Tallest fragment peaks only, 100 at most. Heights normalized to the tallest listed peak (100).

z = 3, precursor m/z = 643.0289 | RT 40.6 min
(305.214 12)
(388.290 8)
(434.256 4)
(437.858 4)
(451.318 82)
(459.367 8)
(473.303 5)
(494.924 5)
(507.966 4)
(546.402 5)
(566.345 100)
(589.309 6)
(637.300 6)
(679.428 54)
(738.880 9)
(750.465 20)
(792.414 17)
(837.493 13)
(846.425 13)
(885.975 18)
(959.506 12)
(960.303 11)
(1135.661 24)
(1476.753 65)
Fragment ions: 451.32 y1+ +K[TMTpro], 566.35 y2+ +D, 679.43 y3+ +I, 750.47 y4+ +A, 837.49 y5+ +S, 1135.66 y8+ +ALN, 434.26 b1+ +[TMTpro]-E, 792.41 b4+ +RSD, 589.31 b8++, 1476.75 b11+ +AID, 738.88 b11++, 846.43 b5-NH3+, 959.51 b6-NH3+, 305.21 cleaved tag
Candidate peptides:
1. [TMTpro]-ERSDALNSAIDK[TMTpro] | almost certain, 99%
Modifications: a TMTpro tag on the N-terminus and a TMTpro tag on K12
Calculated mass: 1926.0667 Da
Precursor mass error: -1.0 ppm
Explained intensity: 85%
Protein match: Catenin alpha-1 (CTNNA1, P35221)
Location: 359-370
Protein's organism: Homo sapiens
Observed mass: 1926.065 Da
Residues the ladder does not order: R2-D4, A5-N7

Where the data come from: Source organism: Homo sapiens. Experimental condition: run type: fraction series; extract: whole proteome (no phospho-enrichment); tmt channels: vehicle (DMSO) or ALK inhibitor (AL1), monoculture or coculture with fibroblasts, 4 replicates each; fraction: 10. The digestion used trypsin. Instrument = Q Exactive.